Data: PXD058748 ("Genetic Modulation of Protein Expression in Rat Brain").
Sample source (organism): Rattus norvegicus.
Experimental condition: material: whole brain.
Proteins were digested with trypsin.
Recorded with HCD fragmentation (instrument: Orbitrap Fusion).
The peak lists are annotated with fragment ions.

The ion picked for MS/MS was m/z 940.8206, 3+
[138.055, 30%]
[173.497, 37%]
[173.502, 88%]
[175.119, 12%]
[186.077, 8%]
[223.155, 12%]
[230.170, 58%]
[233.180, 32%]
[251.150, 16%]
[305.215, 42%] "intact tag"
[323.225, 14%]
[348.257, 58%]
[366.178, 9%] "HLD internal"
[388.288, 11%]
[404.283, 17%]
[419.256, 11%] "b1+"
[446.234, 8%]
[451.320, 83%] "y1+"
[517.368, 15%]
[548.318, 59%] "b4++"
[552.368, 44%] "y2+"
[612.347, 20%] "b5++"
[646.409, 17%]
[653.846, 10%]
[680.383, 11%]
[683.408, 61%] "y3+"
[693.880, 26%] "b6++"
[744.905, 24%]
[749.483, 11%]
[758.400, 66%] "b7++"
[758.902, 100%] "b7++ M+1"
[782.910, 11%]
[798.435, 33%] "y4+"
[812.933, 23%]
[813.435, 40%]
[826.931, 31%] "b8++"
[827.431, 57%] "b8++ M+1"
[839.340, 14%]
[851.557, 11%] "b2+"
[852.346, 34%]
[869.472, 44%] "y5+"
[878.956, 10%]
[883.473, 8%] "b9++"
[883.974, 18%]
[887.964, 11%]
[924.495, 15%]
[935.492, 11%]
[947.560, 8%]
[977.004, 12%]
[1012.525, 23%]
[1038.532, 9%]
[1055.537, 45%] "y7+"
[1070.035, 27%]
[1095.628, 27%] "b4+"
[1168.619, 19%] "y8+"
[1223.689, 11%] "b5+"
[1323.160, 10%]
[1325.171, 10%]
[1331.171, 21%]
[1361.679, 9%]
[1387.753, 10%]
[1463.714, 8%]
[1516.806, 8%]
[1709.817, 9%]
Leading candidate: [TMTpro]-NK[TMTpro]EDQYEHLDAADMTK[TMTpro], very likely, 90%
Modified residues: a TMTpro tag on the N-terminus, a TMTpro tag on K2 and a TMTpro tag on K16
Mass error: -6.4 ppm
Explained intensity: 49%
Cleavages seen: 13 of 15
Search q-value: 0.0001
Species: Rattus norvegicus
Measured neutral mass: 2819.440 Da